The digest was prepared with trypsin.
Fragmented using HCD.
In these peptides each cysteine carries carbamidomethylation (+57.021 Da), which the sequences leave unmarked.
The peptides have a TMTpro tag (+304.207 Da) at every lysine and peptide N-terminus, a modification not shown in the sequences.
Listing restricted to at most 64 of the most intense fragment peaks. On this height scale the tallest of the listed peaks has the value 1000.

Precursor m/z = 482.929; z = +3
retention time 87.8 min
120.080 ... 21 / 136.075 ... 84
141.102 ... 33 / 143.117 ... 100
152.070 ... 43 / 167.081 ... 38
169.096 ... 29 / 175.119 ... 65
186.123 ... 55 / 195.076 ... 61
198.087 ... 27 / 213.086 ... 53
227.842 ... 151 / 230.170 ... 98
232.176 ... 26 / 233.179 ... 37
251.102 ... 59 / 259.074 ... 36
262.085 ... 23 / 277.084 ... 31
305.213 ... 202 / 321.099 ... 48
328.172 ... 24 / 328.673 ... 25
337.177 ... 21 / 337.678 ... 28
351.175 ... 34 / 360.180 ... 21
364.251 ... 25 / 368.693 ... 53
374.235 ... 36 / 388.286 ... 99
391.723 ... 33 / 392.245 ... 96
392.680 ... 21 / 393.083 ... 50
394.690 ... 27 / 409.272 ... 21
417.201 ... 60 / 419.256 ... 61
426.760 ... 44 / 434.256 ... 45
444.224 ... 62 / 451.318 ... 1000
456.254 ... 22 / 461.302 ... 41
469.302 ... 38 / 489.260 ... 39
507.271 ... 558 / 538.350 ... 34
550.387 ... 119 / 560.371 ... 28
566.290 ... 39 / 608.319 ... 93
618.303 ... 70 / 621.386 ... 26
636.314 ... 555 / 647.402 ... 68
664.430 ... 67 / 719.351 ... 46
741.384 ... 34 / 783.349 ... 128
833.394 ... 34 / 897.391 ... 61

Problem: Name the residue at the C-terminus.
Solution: Lysine (K).

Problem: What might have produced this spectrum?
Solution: SDEM(+15.99)NVK
Confidence: high, 99%
Could also be: none found

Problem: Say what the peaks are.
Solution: [(259.074, "internal EM(+15.99)-H2O"), (262.085, "internal M(+15.99)N"), (277.084, "internal EM(+15.99)"), (305.213, "intact tag"), (364.251, "a1"), (392.245, "b1"), (451.318, "y1"), (489.260, "b2-H2O"), (507.271, "b2"), (550.387, "y2"), (608.319, "a3"), (618.303, "b3-H2O"), (636.314, "b3"), (647.402, "y3-NH3"), (664.430, "y3"), (719.351, "b4-CH4SO"), (783.349, "b4"), (833.394, "b5-CH4SO"), (897.391, "b5")]

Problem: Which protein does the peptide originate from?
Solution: Myosin light polypeptide 6 (MYL6, P60660), residues 57 to 63.